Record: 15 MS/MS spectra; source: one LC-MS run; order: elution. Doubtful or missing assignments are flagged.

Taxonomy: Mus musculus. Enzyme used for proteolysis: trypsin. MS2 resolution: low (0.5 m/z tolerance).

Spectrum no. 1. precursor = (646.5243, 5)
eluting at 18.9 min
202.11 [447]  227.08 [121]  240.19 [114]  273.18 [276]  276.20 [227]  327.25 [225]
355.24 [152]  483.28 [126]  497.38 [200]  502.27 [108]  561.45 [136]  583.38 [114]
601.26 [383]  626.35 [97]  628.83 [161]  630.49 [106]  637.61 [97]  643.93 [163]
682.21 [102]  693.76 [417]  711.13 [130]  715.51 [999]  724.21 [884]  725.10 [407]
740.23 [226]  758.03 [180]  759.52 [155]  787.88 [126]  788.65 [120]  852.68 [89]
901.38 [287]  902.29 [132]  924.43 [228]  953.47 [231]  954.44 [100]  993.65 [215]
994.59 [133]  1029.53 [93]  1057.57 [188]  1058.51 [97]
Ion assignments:
276.20,y2
502.27,y4
630.49,y5
759.52,y6
993.65,y8
497.38,y8++
561.45,y9++
724.21,y12++
852.68,y14++
901.38,y15++
601.26,y15+++
643.93,y17+++
682.21,y18+++
924.43,y24+++
953.47,y25+++
202.11,b2
273.18,b3
355.24,b4-NH3
994.59,y8 M+1
Ranking: {"SNAVSPTRNEEN[Deamidated]GAPEKPVEKPHEKPETR": 0.35, "SNAVSPTRN[Deamidated]EENGAPEKPVEKPHEKPETR": 0.25}
The doubt is over which residue is modified.
Measured neutral mass: 3227.585 Da

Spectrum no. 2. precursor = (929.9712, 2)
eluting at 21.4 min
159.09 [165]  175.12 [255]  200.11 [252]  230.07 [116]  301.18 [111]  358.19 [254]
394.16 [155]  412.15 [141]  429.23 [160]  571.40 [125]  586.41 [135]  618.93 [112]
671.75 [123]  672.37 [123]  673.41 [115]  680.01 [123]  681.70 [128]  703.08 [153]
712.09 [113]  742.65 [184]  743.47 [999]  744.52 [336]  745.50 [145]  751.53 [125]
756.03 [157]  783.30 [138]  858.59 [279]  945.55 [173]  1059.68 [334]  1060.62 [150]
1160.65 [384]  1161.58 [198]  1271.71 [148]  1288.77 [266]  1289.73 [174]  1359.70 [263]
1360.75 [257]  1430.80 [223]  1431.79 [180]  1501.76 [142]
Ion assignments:
175.12,y1
672.37,y6
743.47,y7
858.59,y8
945.55,y9
1059.68,y10
1160.65,y11
1288.77,y12
1359.70,y13
1430.80,y14
1501.76,y15
751.53,y15++
159.09,b2
230.07,b3
358.19,b4
429.23,b5
571.40,b7
1271.71,y12-NH3
742.65,y15-H2O++
412.15,b5-NH3
783.30,b9-NH3
744.52,y7 M+1
1060.62,y10 M+1
1161.58,y11 M+1
1289.73,y12 M+1
1360.75,y13 M+1
1431.79,y14 M+1
Ranking: {"SAAQAAAQTNSN[Deamidated]AAGKQLR": 0.85, "SAAQAAAQTNSNAAGKQ[Deamidated]LR": 0.05}
The doubt is over which residue is modified.
Precursor error: -0.8 ppm; Measured neutral mass: 1857.928 Da; Order not shown by the fragments: S1-A2, A14-L18

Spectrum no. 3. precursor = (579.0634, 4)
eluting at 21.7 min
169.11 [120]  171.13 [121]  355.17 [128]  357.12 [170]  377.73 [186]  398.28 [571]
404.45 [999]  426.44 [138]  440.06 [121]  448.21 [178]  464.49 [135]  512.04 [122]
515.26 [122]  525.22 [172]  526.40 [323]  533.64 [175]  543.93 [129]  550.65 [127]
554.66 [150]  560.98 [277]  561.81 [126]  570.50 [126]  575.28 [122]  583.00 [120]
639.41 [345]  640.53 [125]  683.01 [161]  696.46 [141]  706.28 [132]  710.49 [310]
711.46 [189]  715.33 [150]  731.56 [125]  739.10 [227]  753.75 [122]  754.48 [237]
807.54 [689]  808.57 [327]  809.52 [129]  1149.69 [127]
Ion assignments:
398.28,y4
526.40,y5
639.41,y6
710.49,y7
807.54,y8
404.45,y8++
440.06,y9++
1149.69,y12
683.01,y14++
731.56,y15++
543.93,y16+++
715.33,y20+++
739.10,y21+++
171.13,b2
583.00,b10++
754.48,b7-H3PO4
377.73,b7-H3PO4++
426.44,b8-H3PO4++
753.75,b14++ or b15-H3PO4++
554.66,p-H3PO4++++
640.53,y6 M+1
808.57,y8 M+1
Ranking: {"VAEKRTS[Phospho]PSKPSSAPALKPGPK": 0.85}
Precursor error: -0.4 ppm; Measured neutral mass: 2312.224 Da; Order not shown by the fragments: E3-T6, S9-K10, P11-S13, P19-K22

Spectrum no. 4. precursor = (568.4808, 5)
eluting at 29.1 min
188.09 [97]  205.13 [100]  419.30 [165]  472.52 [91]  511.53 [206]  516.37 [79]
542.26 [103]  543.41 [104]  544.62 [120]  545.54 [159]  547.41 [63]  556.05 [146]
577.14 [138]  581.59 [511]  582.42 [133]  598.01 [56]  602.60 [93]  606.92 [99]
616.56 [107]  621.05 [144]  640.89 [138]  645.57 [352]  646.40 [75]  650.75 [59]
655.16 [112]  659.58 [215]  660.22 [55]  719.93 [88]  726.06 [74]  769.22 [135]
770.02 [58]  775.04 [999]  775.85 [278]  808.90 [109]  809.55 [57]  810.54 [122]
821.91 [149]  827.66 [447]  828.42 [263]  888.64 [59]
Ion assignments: none
Ranking: unassigned
Measured neutral mass: 2837.368 Da

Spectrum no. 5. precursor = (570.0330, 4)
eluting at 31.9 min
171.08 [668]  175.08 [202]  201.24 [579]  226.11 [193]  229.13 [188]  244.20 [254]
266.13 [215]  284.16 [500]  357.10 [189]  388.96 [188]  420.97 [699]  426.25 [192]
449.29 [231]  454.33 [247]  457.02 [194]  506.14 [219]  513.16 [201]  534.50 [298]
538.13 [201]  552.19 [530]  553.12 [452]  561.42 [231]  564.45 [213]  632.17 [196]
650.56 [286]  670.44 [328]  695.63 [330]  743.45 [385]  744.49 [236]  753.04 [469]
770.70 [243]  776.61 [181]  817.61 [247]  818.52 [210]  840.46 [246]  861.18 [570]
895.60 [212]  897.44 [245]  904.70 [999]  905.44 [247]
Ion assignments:
284.16,y2
454.33,y4
650.56,y6
695.63,y13++
753.04,y14++
817.61,y15++
861.18,y16++
904.70,y17++
171.08,b2
357.10,b4
266.13,y2-H2O
895.60,y17-H2O++
Ranking: {"AVADISSEDQGPRN[Deamidated]GEPVAVHK": 0.85, "AVADISSEDQ[Deamidated]GPRNGEPVAVHK": 0.05}
The doubt is over which residue is modified.
Precursor error: -0.2 ppm; Measured neutral mass: 2276.103 Da; Order not shown by the fragments: A1-V2, A3-D4, Q10-E16, P17-V18, A19-V20, H21-K22

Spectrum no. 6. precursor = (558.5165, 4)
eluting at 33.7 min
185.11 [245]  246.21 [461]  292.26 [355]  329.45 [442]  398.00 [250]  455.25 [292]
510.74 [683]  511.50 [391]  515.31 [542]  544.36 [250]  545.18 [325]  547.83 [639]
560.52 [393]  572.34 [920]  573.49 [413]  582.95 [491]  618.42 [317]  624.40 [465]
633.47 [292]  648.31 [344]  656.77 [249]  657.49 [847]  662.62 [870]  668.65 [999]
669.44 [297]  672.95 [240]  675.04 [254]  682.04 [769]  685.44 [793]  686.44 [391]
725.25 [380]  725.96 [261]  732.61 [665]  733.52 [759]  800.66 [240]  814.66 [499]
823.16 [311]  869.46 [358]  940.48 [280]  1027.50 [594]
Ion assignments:
940.48,y7
1027.50,y8
633.47,y10++
725.25,y12++
515.31,b5
685.44,b7
544.36,a6
455.25,y11+++ or b14+++
572.34,y4 or b6
582.95,y9++ or b17+++
672.95,b14-H2O++ or y11-H2O++
682.04,y11++ or b14++
869.46,y6 or b9
686.44,b7 M+1
Ranking: {"GSRVN[Deamidated]GLPSPTHSAHC[Carbamidomethyl]SFYR": 0.95}
Precursor error: +1.4 ppm; Measured neutral mass: 2230.037 Da; Order not shown by the fragments: G1-N5, G6-L7, S9-P10, T11-H12, A14-R20

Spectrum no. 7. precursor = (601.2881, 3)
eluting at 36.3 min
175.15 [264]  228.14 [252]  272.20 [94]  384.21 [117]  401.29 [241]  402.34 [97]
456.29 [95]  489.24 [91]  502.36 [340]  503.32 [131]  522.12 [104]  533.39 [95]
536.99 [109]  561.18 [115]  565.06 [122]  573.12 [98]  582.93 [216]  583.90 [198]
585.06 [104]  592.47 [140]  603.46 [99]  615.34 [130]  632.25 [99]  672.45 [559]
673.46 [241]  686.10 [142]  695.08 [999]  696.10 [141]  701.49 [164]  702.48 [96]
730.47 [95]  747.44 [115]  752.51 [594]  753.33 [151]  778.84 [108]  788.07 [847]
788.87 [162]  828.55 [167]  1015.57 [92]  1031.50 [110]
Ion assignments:
175.15,y1
401.29,y3
502.36,y4
672.45,y6
828.55,y8
536.99,y10++
695.08,y12++
752.51,y13++
788.07,y14++
228.14,b3
730.47,b7
1031.50,b10
701.49,b14++
384.21,y3-NH3
503.32,y4 M+1
673.46,y6 M+1
Ranking: {"GGLADC[Carbamidomethyl]REN[Deamidated]GVGITPER": 0.98}
Precursor error: +0.0 ppm; Measured neutral mass: 1800.842 Da; Order not shown by the fragments: G1-L3, C6-R7, E8-N9, G12-I13, P15-E16

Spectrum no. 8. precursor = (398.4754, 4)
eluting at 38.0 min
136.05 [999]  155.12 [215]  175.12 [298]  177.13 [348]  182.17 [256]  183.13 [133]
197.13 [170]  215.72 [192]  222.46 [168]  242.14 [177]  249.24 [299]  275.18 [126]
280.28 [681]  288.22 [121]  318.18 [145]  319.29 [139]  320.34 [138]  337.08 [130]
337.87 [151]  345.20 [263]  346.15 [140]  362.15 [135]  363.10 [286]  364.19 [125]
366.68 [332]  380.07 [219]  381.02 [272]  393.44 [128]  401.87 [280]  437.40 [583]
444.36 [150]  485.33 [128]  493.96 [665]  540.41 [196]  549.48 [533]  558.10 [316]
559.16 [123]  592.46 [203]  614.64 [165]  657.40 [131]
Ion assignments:
175.12,y1
288.22,y2
444.36,y3
280.28,y4++
337.87,y5++
401.87,y6++
437.40,y7++
493.96,y8++
558.10,y9++
614.64,y10++
363.10,b3
345.20,b3-H2O
182.17,b2-H2O or b3++
136.05,Imm-Y
Ranking: {"QAYIQLAKDDRIR picked at isotope +1": 0.99}
Measured neutral mass: 1589.872 Da (M+1 peak); Order not shown by the fragments: Q1-Y3

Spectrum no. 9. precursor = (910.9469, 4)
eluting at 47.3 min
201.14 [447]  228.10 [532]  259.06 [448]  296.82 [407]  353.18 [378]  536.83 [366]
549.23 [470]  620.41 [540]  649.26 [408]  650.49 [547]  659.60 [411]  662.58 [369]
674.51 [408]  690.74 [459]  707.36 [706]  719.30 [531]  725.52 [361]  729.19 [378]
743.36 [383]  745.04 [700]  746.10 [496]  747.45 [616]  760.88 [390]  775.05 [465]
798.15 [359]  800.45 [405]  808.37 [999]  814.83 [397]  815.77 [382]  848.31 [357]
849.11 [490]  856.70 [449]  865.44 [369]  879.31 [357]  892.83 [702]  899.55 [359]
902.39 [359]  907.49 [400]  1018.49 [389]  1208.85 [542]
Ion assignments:
549.23,y5
620.41,y6
707.36,y7
808.37,y8
907.49,y9
228.10,b3
Ranking: {"VAGPLAAHTVQAEANVNSITTEEKDDAVTSAGSEEK picked at isotope +1": 0.90}
Measured neutral mass: 3639.758 Da (M+1 peak); Order not shown by the fragments: V1-G3, P4-A27, G32-K36

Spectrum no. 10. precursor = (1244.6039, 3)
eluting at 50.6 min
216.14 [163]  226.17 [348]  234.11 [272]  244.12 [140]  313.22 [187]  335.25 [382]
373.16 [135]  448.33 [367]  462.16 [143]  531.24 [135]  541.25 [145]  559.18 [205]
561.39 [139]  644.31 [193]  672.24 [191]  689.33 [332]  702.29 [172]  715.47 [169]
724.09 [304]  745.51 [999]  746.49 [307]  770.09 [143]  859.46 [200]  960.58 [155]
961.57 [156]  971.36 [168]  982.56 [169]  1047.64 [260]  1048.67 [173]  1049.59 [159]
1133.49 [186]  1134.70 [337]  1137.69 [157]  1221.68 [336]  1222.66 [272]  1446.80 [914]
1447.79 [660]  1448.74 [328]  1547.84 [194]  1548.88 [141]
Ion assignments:
335.25,y3
448.33,y4
561.39,y5
745.51,y7
859.46,y8
960.58,y9
1047.64,y10
1134.70,y11
1221.68,y12
1446.80,y14
724.09,y14++
1547.84,y15
1133.49,y23++
462.16,b5
689.33,b7
216.14,y2-H2O
244.12,b3-H2O
373.16,b4-H2O
559.18,b6-NH3
672.24,b7-NH3
234.11,y2 or a3
746.49,y7 M+1
1048.67,y10 M+1
1222.66,y12 M+1
1447.79,y14 M+1
1548.88,y15 M+1
Ranking: {"SSSEANISSSVSKN[Deamidated]SSSSGSSLLTPQSSSTNPSLLTSK": 0.45}
Measured neutral mass: 3730.790 Da

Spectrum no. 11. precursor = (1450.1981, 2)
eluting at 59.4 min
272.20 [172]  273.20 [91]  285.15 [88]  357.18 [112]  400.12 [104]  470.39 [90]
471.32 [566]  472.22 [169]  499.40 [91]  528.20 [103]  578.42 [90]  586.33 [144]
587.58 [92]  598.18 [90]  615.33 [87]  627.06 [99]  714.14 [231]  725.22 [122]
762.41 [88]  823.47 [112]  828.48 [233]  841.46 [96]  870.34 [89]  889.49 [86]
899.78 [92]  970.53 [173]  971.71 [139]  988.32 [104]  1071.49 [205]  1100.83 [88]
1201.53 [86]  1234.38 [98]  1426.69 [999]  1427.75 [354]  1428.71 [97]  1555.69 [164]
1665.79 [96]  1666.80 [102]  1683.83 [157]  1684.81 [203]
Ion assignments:
272.20,y2
400.12,y4
471.32,y5
586.33,y6
828.48,y8
1071.49,y11
1426.69,y14
714.14,y14++
1555.69,y15
1683.83,y16
470.39,b5
841.46,b9
1665.79,y16-H2O
823.47,b9-H2O
970.53,y10 or b10-H2O
472.22,y5 M+1
1427.75,y14 M+1
1684.81,y16 M+1
Ranking: {"LLGADSANVFNIQEPEETAANQDAGAPR picked at isotope +1": 0.99}
Measured neutral mass: 2898.382 Da (M+1 peak); Order not shown by the fragments: L1-D5, S6-V9, F10-I12, P15-E17, T18-A20, N21-Q22, G25-A26, P27-R28

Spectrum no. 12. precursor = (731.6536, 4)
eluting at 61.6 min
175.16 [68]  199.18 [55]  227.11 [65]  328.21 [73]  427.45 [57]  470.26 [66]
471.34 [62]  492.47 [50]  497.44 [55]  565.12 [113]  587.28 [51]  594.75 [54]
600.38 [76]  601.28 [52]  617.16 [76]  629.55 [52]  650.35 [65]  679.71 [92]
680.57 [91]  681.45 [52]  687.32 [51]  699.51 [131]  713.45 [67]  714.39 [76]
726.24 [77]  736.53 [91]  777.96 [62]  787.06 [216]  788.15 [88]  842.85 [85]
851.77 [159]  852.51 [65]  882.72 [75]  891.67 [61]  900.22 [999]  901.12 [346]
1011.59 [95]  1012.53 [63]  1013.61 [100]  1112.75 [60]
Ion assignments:
175.16,y1
565.12,y9++
629.55,y10++
679.71,y11++
787.06,y13++
851.77,y14++
900.22,y15++
1013.61,y17++
1112.75,y19++
699.51,b7
1011.59,b10
777.96,y13-H2O++
842.85,y14-H2O++ or y14-NH3++
1012.53,b10 M+1
Ranking: {"GKGLTEIPTNLPETITEIRLEQNSIR picked at isotope +1": 0.90}
Measured neutral mass: 2922.585 Da (M+1 peak); Order not shown by the fragments: G1-I7, P8-T9, T14-I15, I18-I25

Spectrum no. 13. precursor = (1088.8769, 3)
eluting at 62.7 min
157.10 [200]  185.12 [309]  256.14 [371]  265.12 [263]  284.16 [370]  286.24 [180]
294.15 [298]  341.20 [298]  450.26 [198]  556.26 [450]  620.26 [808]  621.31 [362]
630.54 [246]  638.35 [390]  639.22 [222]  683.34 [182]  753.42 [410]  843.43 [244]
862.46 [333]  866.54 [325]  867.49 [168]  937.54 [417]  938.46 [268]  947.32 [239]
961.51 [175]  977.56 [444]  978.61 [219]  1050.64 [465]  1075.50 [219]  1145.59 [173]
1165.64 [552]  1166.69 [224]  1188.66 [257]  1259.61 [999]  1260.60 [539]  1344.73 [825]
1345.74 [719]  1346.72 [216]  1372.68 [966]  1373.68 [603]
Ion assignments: none
Ranking: none found
Measured neutral mass: 3263.609 Da

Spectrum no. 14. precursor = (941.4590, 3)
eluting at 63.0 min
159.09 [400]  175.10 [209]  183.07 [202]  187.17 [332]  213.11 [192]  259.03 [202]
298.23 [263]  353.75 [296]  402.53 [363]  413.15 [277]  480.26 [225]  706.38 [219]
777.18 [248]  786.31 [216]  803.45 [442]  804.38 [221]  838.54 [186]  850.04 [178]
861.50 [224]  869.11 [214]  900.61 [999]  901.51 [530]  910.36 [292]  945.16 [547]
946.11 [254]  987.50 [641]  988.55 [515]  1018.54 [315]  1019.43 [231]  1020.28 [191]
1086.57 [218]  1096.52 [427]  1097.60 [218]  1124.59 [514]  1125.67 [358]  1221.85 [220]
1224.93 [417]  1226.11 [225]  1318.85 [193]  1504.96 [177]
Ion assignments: none
Ranking: unassigned
Measured neutral mass: 2821.355 Da

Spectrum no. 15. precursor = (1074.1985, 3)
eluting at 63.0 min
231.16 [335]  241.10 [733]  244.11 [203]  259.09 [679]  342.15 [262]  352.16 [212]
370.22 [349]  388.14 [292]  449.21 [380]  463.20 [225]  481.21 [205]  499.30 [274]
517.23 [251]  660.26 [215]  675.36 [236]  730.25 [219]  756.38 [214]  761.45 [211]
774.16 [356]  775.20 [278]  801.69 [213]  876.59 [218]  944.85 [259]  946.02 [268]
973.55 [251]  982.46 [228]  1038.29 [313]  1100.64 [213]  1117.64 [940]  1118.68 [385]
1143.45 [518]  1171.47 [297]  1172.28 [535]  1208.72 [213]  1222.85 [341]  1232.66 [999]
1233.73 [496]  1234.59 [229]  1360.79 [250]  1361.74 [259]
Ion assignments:
449.21,y3
675.36,y5
1117.64,y9
1232.66,y10
1360.79,y11
1038.29,y18++
1143.45,y20++
1171.47,y21++
259.09,b2
388.14,b3
517.23,b4
241.10,b2-H2O
370.22,b3-H2O
499.30,b4-H2O
231.16,a2
730.25,y19+++ or y12++
774.16,b14++ or y13++
1100.64,y9-NH3 or b20-H2O++
1118.68,y9 M+1
1233.73,y10 M+1
1361.74,y11 M+1
Ranking: {"EEEEFNTGPLSVLTQSVKN[Deamidated]NTQVLINC[Carbamidomethyl]R": 0.75, "EEEEFNTGPLSVLTQSVKNN[Deamidated]TQVLINC[Carbamidomethyl]R": 0.20}
The doubt is over which residue is modified.
Measured neutral mass: 3219.574 Da